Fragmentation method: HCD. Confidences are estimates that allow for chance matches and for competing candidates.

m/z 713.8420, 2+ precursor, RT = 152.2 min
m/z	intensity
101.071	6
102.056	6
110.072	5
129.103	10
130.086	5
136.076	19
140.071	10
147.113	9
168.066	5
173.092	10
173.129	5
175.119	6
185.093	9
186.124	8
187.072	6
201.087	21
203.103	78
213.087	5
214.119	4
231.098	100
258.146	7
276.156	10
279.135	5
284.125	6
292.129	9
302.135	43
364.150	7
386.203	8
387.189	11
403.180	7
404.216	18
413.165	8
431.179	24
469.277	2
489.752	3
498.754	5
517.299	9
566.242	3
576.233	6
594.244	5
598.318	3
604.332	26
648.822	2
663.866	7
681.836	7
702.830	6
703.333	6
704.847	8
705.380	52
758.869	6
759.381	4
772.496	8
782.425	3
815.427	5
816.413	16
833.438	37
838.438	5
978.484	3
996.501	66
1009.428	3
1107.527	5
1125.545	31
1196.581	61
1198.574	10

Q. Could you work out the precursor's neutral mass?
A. 1425.669 Da, where the mass equals 2 times (m/z − 1.00728).

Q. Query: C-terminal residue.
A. K, lysine.

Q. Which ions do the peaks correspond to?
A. y1 = 147.113, y2 = 276.156, y3 = 404.216, y4 = 517.299, y5 = 604.332, y6 = 705.380, y7 = 833.438, y8 = 996.501, y8++ = 498.754, y9 = 1125.545, y10 = 1196.581, b2 = 231.098, b3 = 302.135, b4 = 431.179, b5 = 594.244, y1-H2O = 129.103, y1-NH3 = 130.086, y2-H2O = 258.146, y3-H2O = 386.203, y3-NH3 = 387.189, y7-H2O = 815.427, y7-NH3 = 816.413, y8-H2O = 978.484, y8-H2O++ = 489.752, y9-H2O = 1107.527, b2-H2O = 213.087, b3-H2O = 284.125, b4-H2O = 413.165, b5-H2O = 576.233, a2 = 203.103, a4 = 403.180, int(EA-CO) = 173.092, int(EA) = 201.087, int(YQ) = 292.129, int(AEY) = 364.150, Imm-Q = 101.071, Imm-E = 102.056, Imm-Y = 136.076

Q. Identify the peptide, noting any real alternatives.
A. TEAEYQTSIQEK
Reliability: 0.99

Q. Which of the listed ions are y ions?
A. y1, y2, y3, y4, y5, y6, y7, y8, y9 and y10.

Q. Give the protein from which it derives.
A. Ephrin type-B receptor 2 (EPHB2, P29323), residues 529 to 540.

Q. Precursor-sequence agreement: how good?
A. Expected m/z 713.8385; deviation +5.0 ppm.